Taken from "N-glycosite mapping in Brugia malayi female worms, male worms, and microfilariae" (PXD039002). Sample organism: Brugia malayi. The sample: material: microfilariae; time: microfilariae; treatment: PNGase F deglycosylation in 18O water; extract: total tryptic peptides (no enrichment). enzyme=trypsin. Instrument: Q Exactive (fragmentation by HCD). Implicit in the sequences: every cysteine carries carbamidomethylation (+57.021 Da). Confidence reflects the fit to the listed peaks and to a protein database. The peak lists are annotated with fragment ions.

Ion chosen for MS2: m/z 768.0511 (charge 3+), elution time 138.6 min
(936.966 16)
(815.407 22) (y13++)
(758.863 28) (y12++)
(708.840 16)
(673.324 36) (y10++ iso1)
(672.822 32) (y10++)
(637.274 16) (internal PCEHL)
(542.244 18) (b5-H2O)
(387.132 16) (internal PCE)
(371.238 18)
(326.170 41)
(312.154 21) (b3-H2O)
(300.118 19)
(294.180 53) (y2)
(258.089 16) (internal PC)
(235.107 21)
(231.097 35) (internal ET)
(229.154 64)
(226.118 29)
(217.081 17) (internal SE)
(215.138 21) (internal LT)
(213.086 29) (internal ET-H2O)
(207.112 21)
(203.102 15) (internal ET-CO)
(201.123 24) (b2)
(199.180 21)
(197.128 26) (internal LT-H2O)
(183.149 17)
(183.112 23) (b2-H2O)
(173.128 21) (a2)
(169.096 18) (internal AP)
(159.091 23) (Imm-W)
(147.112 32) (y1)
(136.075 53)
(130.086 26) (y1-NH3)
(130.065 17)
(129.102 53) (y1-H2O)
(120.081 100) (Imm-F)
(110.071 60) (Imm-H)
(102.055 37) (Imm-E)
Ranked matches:
- LSETELLTAPCEHLIWDFK: strong, 90%
PTMs: only the fixed ones; Chemical formula: C105H160N24O32S; Precursor error: -1.6 ppm; Intensity explained: 70%; Bonds covered: 6 of 18; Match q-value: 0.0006; Measured neutral mass: 2301.131 Da; Order not fixed by the main ion series: L1-S2, E3-L6, T8-A9, P10-D17